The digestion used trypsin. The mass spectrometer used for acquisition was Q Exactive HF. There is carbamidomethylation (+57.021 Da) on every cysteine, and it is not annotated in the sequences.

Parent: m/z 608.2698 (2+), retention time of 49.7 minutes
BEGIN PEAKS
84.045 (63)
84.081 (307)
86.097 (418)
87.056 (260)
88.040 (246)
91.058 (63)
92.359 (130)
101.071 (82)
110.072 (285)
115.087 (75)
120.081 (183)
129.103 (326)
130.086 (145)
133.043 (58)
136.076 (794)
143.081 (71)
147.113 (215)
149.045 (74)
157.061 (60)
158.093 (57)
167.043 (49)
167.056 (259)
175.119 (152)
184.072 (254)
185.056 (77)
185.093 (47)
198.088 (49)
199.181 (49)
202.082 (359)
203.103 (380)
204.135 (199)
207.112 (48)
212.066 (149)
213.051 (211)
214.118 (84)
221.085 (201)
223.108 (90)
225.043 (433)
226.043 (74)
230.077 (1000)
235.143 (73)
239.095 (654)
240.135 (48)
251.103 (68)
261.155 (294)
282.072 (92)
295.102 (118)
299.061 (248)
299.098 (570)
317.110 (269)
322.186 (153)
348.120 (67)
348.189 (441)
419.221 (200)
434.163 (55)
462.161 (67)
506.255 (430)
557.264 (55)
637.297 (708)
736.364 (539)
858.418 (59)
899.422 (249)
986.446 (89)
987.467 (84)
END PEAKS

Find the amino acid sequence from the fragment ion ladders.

Precursor record: m/z 608.2698 | charge 2+ | neutral mass 1214.525 Da.

y series, C-terminal end first, starting from the mass of water plus a proton (19.018):
y1 147.113: +128.095 = K
y2 204.135: +57.022 = G
y3 261.155: +57.020 = G
y4 348.189: +87.034 = S
y5 419.221: +71.032 = A
y6 506.255: +87.034 = S
y7 637.297: +131.042 = M
y8 736.364: +99.067 = V
y9 899.422: +163.058 = Y
y10 986.446: +87.024 = S
Intact peptide (MH+) less the final y ion: 229.09 = a gap (could be D + N, or Q + T, in either order)

From a start of one proton (1.007), the b ions read from the N-terminal end:
b2 230.077: +229.070 = a gap (could be D + N, in either order)
b3 317.110: +87.033 = S

That gives <gap 229.070>SYVMSASGGK; these steps do not settle the rest.

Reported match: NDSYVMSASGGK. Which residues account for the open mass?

Gap 229.070 -> ND (229.070)
Peptide mass: 1214.524 Da (calculated).

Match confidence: secure
Peak assignments:
b2 230.08
immonium Y 136.08
y7 637.30
b3-H2O 299.10
y8 736.36
y4 348.19
y6 506.26
a2 202.08
y1-H2O 129.10
immonium K-NH3 84.08
y3 261.16
b3 317.11
a1 87.06
y9 899.42
immonium D 88.04
y1 147.11
b2-NH3 213.05
y5 419.22
y2 204.14
b2-H2O 212.07
y1-NH3 130.09
internal SY-CO 223.11
y10 986.45
internal SY 251.10
b4-H2O 462.16